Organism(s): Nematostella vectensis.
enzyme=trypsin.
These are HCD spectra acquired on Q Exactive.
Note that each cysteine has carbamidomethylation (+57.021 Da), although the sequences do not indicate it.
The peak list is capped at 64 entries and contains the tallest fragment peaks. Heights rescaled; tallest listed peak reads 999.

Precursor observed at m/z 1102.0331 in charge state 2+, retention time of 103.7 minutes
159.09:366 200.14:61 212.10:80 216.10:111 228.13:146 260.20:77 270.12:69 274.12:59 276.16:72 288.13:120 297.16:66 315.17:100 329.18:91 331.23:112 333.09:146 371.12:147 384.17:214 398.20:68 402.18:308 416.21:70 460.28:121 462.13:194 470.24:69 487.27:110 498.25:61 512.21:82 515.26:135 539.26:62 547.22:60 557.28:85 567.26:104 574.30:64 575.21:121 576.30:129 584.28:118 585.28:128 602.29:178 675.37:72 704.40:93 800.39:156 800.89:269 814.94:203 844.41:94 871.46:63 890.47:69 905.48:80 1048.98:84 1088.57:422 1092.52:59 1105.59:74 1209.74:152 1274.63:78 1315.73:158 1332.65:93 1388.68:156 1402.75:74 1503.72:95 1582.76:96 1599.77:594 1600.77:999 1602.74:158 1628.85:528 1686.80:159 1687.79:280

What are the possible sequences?
DGCELPESPISIMVVGKDEK [very strong]

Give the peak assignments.
276.16 (y2) | 333.09 (b3) | 462.13 (b4) | 547.22 (a5) | 575.21 (b5) | 576.30 (y5) | 675.37 (y6) | 814.94 (y15 2+) | 905.48 (y8) | 1088.57 (y10-NH3) | 1105.59 (y10) | 1315.73 (y12) | 1402.75 (y13) | 1628.85 (y15)

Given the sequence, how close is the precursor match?
Error in ppm: -1.4 (calculated m/z 1102.0347).

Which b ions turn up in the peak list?
b3, b4 and b5.

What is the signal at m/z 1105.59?
m/z 1105.59 is assigned as y10, that is, the last 10 residues (SIMVVGKDEK), charge 1+.